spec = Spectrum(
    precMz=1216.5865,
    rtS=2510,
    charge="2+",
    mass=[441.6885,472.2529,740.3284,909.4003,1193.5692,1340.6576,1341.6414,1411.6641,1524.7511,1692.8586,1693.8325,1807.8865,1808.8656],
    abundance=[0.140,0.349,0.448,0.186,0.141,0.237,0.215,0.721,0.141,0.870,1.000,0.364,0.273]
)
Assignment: YAGYGLDPAIAFDFGTMGLPEAR
Estimated probability: 90%
Error: +2.7 ppm
Matched intensity: 60%
Backbone bonds with an ion: 6 of 22
Source protein: Prepilin-type N-terminal cleavage/methylation domain protein (MXAN_1367, Q1DCJ9)
Protein's organism: Myxococcus xanthus
Assigned peaks:
  472.25 y4
  1193.57 y11
  1411.66 y13
  1524.75 y14
  1692.86 y16
  1807.89 y17
  740.33 b7

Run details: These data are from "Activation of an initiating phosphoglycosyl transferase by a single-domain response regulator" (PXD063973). The specimen is from Myxococcus xanthus DK 1622. Experimental condition: strain: DK1622 background; material: cells. The digesting enzyme was trypsin. Run on Orbitrap Exploris 480, fragmented with HCD.